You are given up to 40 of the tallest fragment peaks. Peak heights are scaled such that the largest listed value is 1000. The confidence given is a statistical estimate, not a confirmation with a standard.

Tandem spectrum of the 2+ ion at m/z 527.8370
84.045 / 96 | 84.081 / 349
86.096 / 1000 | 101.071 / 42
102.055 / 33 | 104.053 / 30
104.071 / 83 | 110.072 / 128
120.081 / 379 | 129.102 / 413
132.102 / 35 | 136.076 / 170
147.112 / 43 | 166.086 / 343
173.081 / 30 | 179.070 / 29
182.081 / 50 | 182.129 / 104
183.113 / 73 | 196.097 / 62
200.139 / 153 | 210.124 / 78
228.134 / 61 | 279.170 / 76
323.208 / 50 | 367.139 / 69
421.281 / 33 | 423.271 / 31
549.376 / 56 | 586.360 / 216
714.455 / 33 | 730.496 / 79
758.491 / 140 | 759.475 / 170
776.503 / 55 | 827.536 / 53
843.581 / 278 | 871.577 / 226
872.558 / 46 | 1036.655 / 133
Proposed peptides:
1) QVIKPPLIF (prob. 99%)
Formula: C53H87N11O11
Calculated monoisotopic mass: 1053.6587 Da
Error: +0.8 ppm
Intensity explained: 65%
Bond coverage: 5 of 8
From protein: Treacle protein (TCOF1, Q13428)
Taxon: Homo sapiens
Measured neutral mass: 1053.659 Da
Order taken from the database: Q1-V2, P5-L7
Identified fragments: 84.045 is immonium Q-17, 84.081 is immonium K-17, 86.096 is immonium L/I, 101.071 is a1, 120.081 is immonium F, 166.086 is y1, 200.139 is a2, 210.124 is b2-18, 228.134 is b2, 279.170 is y2, 323.208 is b3-18, 421.281 is internal PPLI, 586.360 is y5, 714.455 is y6, 758.491 is b7-18, 759.475 is b7-17, 776.503 is b7, 827.536 is y7, 871.577 is b8-18, 872.558 is b8-17

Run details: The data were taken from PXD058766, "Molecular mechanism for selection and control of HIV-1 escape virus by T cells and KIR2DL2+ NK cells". The study covers Homo sapiens and Human immunodeficiency virus 1. Sample details: strain: CD4.221-C*12:02; material: B lymphoblastoid cells; treatment: HIV-1 NL4-3 PolV472A infection; genotype: virus Pol V472A mutant; time: 3 days post infection; extract: HLA class I peptides (W6/32 immunoprecipitation); fraction: even fraction pool. Note that the peptides were measured with no protease digestion. Mass spectrometer used: Q Exactive HF.